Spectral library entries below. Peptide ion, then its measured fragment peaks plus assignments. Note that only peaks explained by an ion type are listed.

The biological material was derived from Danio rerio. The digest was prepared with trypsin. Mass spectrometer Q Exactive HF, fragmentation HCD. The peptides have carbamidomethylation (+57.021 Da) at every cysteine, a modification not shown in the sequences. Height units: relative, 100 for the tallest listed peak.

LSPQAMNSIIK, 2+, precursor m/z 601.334
147.113 = 23 y_1
173.128 = 8 a_2
198.124 = 8 int(PQ-CO)
201.124 = 11 b_2
226.120 = 22 int(PQ)
260.198 = 11 y_2
297.155 = 8 int(PQA)
492.765 = 19 y_9-NH3^2+
501.278 = 100 y_9^2+
705.402 = 11 y_6
776.437 = 48 y_7
904.487 = 11 y_8
1001.535 = 14 y_9
Probability correct: 99%

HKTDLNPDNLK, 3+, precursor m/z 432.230
147.113 = 37 y_1
260.198 = 30 y_2
266.161 = 7 b_2
293.664 = 42 y_5^2+
327.131 = 24 int(NPD)
346.672 = 12 b_6-NH3^2+
374.241 = 12 y_3
407.233 = 51 y_7^2+
440.214 = 24 int(DLNP)
464.224 = 12 b_4-H2O
482.238 = 18 b_4
567.329 = 7 a_5
568.316 = 7 y_5-H2O
586.320 = 100 y_5
595.324 = 17 b_5
709.355 = 7 b_6
Probability correct: 99%